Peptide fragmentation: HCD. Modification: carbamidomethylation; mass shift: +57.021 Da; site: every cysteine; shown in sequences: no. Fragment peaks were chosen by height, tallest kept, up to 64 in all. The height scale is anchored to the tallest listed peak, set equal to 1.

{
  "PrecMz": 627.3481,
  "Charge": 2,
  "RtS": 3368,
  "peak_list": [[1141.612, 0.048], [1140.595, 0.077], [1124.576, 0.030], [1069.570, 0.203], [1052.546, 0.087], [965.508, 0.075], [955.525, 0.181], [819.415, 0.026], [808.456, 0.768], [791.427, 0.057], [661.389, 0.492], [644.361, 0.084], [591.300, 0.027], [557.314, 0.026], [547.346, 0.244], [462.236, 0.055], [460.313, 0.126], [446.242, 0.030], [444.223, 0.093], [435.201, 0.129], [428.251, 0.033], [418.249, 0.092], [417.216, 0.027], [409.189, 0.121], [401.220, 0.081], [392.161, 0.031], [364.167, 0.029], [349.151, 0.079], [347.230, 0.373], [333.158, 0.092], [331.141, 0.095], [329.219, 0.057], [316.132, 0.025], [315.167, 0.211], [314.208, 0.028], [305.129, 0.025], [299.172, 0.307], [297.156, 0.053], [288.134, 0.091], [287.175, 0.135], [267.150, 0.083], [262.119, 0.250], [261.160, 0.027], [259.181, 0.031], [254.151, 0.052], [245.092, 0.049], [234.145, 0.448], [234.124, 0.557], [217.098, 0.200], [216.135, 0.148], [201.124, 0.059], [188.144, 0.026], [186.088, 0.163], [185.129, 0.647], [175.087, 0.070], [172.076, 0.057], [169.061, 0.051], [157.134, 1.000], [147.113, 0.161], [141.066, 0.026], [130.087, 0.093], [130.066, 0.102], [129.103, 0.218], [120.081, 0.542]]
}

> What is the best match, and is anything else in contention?
1. LANFFNSLLSK: 99%

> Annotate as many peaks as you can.
| m/z | ion |
|---|---|
| 120.081 | imm(F) |
| 129.103 | y1-H2O |
| 130.087 | y1-NH3 |
| 147.113 | y1 |
| 157.134 | a2 |
| 185.129 | b2 |
| 186.088 | int(AN) |
| 201.124 | int(SL) |
| 216.135 | y2-H2O |
| 234.124 | int(NF-CO) |
| 234.145 | y2 |
| 262.119 | int(NF) |
| 297.156 | int(NSL-H2O) |
| 299.172 | b3 |
| 314.208 | int(SLL) |
| 315.167 | int(NSL) |
| 329.219 | y3-H2O |
| 331.141 | int(FNS-H2O) |
| 333.158 | int(ANF) |
| 347.230 | y3 |
| 349.151 | int(FNS) |
| 409.189 | int(NFF) |
| 428.251 | int(NSLL) |
| 446.242 | b4 |
| 460.313 | y4 |
| 462.236 | int(FNSL) |
| 547.346 | y5 |
| 644.361 | y6-NH3 |
| 661.389 | y6 |
| 791.427 | y7-NH3 |
| 808.456 | y7 |
| 955.525 | y8 |
| 1052.546 | y9-NH3 |
| 1069.570 | y9 |